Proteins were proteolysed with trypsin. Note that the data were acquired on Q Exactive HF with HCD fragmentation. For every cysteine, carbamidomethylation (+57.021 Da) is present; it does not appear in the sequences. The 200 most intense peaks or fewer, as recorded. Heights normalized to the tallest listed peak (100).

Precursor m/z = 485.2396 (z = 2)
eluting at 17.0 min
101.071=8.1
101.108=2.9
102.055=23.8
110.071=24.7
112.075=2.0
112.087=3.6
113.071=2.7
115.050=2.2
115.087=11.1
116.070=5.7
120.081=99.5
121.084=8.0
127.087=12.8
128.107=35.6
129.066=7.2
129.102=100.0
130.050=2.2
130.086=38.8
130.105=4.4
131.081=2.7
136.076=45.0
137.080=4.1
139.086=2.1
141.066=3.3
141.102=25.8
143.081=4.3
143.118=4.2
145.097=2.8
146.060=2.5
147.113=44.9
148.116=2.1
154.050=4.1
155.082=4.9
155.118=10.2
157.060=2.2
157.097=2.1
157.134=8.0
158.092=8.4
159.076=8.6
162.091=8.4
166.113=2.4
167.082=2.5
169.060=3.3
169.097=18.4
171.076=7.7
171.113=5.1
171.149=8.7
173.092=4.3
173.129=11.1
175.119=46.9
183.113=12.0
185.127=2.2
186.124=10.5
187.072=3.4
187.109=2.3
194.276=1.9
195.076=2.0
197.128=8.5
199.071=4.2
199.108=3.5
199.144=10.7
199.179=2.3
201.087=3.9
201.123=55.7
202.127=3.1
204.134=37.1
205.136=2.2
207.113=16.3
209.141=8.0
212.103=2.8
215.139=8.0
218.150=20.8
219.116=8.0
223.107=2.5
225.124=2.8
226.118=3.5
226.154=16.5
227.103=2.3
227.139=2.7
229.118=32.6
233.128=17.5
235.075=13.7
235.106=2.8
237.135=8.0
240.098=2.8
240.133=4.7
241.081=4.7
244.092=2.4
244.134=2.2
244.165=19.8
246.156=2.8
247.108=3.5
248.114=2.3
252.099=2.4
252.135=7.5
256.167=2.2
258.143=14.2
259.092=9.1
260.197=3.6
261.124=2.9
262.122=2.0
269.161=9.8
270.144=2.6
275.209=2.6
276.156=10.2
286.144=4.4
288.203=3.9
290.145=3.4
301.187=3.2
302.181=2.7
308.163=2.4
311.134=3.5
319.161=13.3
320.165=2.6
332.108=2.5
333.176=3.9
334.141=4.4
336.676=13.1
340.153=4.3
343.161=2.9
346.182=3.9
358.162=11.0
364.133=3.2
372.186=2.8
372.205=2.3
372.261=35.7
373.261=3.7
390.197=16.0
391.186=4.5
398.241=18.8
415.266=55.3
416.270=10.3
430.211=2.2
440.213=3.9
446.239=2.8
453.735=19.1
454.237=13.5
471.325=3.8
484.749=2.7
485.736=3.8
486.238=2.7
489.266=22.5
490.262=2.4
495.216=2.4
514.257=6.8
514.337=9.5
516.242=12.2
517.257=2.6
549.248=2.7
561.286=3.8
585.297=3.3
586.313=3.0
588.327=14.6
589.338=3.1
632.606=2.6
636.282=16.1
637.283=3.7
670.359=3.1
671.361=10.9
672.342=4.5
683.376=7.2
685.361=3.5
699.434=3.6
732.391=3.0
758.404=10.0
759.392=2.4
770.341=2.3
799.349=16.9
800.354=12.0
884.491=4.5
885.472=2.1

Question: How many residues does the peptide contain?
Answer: 9 residues in total.

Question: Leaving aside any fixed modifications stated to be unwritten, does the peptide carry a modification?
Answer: Yes, this peptide has oxidation on M3.

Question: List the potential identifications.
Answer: FSM(ox)VVADGK
Reliability: 99%

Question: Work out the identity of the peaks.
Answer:
K immonium	101.11
F immonium	120.08
F immonium M+1	121.08
y1-H2O	129.10
y1-NH3	130.09
y1-H2O M+1	130.11
y1	147.11
y1 M+1	148.12
y2-H2O	186.12
y2-NH3	187.11
y2	204.13
y2 M+1	205.14
a2	207.11
b2	235.11
internal ADG	244.09
y3	319.16
y3 M+1	320.17
internal SM(ox)V	334.14
internal VADG	343.16
internal M(ox)VV	346.18
b3-H2O	364.13
y4-H2O	372.19
y4	390.20
y5	489.27
y8-CH4SO	758.40